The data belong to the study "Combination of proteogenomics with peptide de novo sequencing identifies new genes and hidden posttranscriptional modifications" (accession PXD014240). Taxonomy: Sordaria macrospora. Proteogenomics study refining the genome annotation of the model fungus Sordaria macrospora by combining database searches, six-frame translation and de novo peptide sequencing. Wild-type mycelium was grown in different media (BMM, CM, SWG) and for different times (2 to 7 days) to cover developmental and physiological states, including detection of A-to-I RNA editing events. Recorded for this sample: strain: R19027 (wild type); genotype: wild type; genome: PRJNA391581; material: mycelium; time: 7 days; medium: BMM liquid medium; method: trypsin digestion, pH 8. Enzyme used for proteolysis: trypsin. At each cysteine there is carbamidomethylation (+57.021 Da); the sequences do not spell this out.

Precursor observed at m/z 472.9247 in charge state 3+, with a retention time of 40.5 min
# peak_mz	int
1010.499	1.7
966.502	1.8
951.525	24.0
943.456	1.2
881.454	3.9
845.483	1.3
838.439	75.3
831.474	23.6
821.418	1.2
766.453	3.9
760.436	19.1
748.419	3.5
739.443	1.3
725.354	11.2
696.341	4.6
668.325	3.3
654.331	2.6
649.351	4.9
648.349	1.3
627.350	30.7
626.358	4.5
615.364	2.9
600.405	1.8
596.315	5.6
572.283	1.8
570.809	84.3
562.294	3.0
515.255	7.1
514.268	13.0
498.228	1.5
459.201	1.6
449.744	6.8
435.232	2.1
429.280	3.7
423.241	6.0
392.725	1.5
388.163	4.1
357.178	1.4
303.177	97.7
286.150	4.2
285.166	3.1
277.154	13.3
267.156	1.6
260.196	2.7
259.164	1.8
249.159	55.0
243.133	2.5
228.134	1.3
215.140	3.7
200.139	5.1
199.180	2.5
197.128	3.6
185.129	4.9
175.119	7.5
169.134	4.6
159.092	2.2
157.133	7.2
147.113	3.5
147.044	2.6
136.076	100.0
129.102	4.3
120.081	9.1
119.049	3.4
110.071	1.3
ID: YLLENLRPDQR (prob. 0.99)
Modified residues: none | Bonds covered: 8 of 10 | Species: Sordaria macrospora | Stretches of unproven order: L6-R7, P8-D9
Fragment ions: immonium Y at 136.076 | y1 at 175.119 | internal NL-CO at 200.139 | internal LE-CO at 215.140 | internal NL at 228.134 | internal LE at 243.133 | a2 at 249.159 | b2 at 277.154 | y2-H2O at 285.166 | y2-NH3 at 286.150 | y2 at 303.177 | internal LEN at 357.178 | y6++ at 392.725 | y7++ at 449.744 | y4-NH3 at 498.228 | y8++ at 514.268 | y4 at 515.255 | y9-NH3++ at 562.294 | y9++ at 570.809 | y10++ at 627.350 | y5-NH3 at 654.331 | y7-NH3 at 881.454 | y8-NH3 at 1010.499